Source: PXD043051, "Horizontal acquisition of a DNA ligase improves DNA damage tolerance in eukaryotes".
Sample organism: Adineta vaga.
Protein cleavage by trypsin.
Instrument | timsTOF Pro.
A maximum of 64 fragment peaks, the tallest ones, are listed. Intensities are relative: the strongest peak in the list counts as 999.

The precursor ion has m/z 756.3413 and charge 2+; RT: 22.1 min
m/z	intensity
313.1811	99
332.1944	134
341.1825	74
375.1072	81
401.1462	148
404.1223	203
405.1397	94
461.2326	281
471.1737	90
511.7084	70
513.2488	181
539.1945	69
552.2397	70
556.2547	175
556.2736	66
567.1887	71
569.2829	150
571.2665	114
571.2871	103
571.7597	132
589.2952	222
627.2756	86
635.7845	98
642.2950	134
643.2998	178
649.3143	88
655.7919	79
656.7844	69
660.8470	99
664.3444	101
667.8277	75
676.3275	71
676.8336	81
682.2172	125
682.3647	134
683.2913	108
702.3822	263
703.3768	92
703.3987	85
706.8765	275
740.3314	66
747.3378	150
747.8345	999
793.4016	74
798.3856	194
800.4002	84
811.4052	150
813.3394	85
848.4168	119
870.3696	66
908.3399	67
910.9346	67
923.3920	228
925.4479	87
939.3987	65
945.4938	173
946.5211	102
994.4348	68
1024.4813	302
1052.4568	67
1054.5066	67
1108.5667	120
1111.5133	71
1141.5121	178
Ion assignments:
332.19: y3 +ANK
461.23: y4 +E
589.30: y5 +Q
702.38: y6 +I
945.49: y8 +DK
1108.57: y9 +Y
676.33: y11++ +NE
404.12: b3 +C(+57.02)NE
567.19: b4 +Y
682.22: b5 +D
923.39: b7 +KI
683.29: b11++
571.29: y5-H2O
667.83: y11-NH3++
539.19: a4
747.34: parent-H2O++
747.83: parent-NH3++
676.83: y11++ isotope
Likeliest peptide: C(+57.02)NEYDKIQEANK, probability 0.99
Modifications: carbamidomethylation on C1; Chemical formula: C62H98N18O24S; Mass error: -2.8 ppm; Intensity explained: 41%; Bonds covered: 9 of 11; Cleavage: one end was not made by the enzyme